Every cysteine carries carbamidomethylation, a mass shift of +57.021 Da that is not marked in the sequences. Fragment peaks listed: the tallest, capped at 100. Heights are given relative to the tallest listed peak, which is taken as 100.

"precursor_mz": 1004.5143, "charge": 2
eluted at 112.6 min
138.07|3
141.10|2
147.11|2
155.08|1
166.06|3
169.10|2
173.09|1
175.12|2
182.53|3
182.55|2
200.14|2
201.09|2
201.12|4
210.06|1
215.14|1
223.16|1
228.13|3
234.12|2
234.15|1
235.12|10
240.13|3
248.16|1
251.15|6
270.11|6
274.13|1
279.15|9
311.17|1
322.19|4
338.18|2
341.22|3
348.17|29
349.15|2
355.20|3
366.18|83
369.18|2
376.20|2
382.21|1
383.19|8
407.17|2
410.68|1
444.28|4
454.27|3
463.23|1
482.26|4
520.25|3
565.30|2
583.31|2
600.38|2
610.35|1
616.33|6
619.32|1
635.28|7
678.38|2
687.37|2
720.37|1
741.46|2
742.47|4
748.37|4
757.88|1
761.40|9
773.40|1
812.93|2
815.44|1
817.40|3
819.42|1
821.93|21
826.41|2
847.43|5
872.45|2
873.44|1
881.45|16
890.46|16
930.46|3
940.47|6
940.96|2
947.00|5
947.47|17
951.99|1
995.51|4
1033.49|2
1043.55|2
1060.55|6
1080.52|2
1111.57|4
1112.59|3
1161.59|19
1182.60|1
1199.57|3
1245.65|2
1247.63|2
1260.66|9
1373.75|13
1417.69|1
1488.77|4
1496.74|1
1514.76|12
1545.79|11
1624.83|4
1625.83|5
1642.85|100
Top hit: unknown

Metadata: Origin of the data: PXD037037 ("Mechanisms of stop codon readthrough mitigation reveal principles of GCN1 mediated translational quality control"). The study covers Caenorhabditis elegans and Homo sapiens. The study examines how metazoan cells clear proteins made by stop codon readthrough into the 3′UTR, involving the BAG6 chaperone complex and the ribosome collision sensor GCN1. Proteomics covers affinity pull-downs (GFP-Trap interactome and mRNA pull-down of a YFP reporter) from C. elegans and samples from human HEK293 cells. The peptides come from proteins digested with trypsin. Which instrument and fragmentation? Q Exactive HF and HCD.